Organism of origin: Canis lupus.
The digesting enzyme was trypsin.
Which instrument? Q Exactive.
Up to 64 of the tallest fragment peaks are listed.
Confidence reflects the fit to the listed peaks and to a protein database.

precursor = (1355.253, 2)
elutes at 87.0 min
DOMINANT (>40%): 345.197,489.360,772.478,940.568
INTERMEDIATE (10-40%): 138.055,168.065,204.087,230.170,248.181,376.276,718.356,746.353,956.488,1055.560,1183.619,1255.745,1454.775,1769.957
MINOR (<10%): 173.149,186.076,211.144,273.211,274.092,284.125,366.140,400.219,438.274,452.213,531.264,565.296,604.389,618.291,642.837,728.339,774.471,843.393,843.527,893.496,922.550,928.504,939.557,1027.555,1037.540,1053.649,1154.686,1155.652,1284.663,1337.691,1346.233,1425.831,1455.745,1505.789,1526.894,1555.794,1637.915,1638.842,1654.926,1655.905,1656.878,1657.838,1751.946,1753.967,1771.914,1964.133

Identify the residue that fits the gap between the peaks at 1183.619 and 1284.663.
The residue mass of threonine (T) is 101.048, which matches the gap of 101.044.

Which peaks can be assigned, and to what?
940.568 -> y7; 345.197 -> b1; 489.360 -> y2; 772.478 -> y5; 230.170 -> whole tag; 746.353 -> b5; 376.276 -> y1; 1055.560 -> b8; 956.488 -> b7; 1255.745 -> y10; 718.356 -> a5; 1183.619 -> b9; 1454.775 -> b12; 1769.957 -> b15; 1751.946 -> b15-H2O; 728.339 -> b5-H2O; 1053.649 -> y8; 531.264 -> b3; 604.389 -> y3; 1656.878 -> b14; 1284.663 -> b10; 618.291 -> b4; 1638.842 -> b14-H2O; 843.393 -> b6; 1154.686 -> y9; 1346.233 -> parent-H2O(2+); 284.125 -> internal-PAD; 1964.133 -> y17; 1654.926 -> y14; 1425.831 -> y12; 1555.794 -> b13; 1526.894 -> y13; 438.274 -> internal-QPLV; 211.144 -> internal-PL; 1337.691 -> b11-H2O; 922.550 -> y7-H2O; 400.219 -> internal-VQTA; 843.527 -> y6; 452.213 -> internal-PAPAD; 565.296 -> internal-PAPADL; 1037.540 -> b8-H2O; 1637.915 -> y14-NH3

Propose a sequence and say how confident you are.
{"(tmt)-N(deam)GESQPLVQTAVTTIPAPADLK(tmt)": "99%"}

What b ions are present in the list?
b1, b3, b4, b5, b6, b7, b8, b9, b10, b12, b13, b14 and b15.

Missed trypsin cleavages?
No, none.

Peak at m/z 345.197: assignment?
The m/z 345.197 peak is b1, meaning the first residue (N), charge 1+.